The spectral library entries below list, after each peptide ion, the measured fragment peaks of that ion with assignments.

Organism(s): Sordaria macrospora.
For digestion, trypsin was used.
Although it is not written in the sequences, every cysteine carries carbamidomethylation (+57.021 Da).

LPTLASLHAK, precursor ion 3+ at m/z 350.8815
74.059 (5) (y1++)
84.081 (7) (imm. K-NH3)
86.097 (100) (imm. L/I)
101.071 (2)
110.072 (12) (imm. H)
120.081 (3)
126.472 (2)
129.102 (3) (y1-H2O)
157.133 (3)
171.113 (20) (int. PT-CO)
181.096 (10) (int. PT-H2O)
183.148 (6) (a2)
185.165 (5)
187.144 (41) (int. TL-CO)
197.128 (3) (int. TL-H2O)
199.107 (16) (int. PT)
199.180 (7)
209.103 (8) (int. HA)
211.145 (3) (b2)
215.138 (10) (int. TL)
218.149 (8) (y2)
294.179 (5) (b3-H2O)
312.190 (4) (b3)
313.185 (2) (y9+++)
355.207 (18) (y3)
409.220 (6) (int. ASLH)
468.291 (6) (y4)
474.305 (14)
480.255 (5)
488.320 (3)
498.337 (2)
555.325 (16) (y5)
569.375 (3)
587.380 (4)
593.346 (2)
608.341 (3) (y6-H2O)
626.361 (49) (y6)
739.447 (18) (y7)
840.493 (17) (y8)
1069.638 (3)
Confidence: 99%

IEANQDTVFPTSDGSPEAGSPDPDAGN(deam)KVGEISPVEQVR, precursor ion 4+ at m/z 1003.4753
298.140 (13) (int. PEA)
401.167 (12) (int. PTSD)
442.195 (10) (int. PEAGS)
527.209 (7)
545.219 (13) (int. PTSDGS)
654.274 (24) (b6-NH3)
692.290 (10)
727.412 (24) (y6)
741.304 (6)
771.316 (7)
792.431 (7) (y15++)
814.443 (28) (y7)
854.394 (14) (b8-NH3)
871.416 (19) (b8)
898.961 (13)
899.471 (16)
927.526 (15) (y8)
1001.462 (13) (b9-NH3)
1018.483 (17) (b9)
1048.518 (10)
1109.445 (7)
1113.589 (49) (y10)
1198.492 (7)
1212.665 (29) (y11)
1216.599 (7) (b11)
1225.112 (15) (y24++)
1340.754 (26) (y12)
1455.774 (8) (y13)
1512.799 (8) (y14)
1584.834 (11)
1584.854 (6)
1795.926 (87) (y17)
1796.905 (20)
2007.981 (70) (y19)
2152.047 (54) (y21)
2223.091 (35) (y22)
2352.110 (8) (y23)
2449.180 (100) (y24)
2593.209 (13) (y26)
2993.385 (21) (y30)
Confidence: 98%